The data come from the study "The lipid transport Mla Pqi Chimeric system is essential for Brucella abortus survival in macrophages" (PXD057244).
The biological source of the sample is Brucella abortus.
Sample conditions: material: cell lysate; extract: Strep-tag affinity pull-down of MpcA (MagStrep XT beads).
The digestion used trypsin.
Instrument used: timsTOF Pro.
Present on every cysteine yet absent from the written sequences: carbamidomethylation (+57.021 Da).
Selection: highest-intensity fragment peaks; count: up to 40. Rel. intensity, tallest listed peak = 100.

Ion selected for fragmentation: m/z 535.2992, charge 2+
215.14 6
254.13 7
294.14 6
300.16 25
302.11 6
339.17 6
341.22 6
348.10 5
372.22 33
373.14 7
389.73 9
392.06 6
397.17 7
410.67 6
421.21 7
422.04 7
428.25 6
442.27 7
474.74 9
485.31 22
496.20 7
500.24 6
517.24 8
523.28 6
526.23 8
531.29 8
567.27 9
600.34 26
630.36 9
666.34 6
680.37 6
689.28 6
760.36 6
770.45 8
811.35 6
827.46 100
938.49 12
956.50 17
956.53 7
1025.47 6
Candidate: LEGGLDLPAGK
Certainty: 0.99
Other contenders: nothing close
Precursor mass error: +2.2 ppm; Precursor neutral mass: 1068.584 Da; Residues whose order the peaks leave open: G4-L5, P8-K11
Matched peaks:
215.14,a2
300.16,b3
339.17,b4-H2O
372.22,y4
485.31,y5
600.34,y6
680.37,b7-H2O
770.45,y8
827.46,y9
938.49,y10-H2O
956.50,y10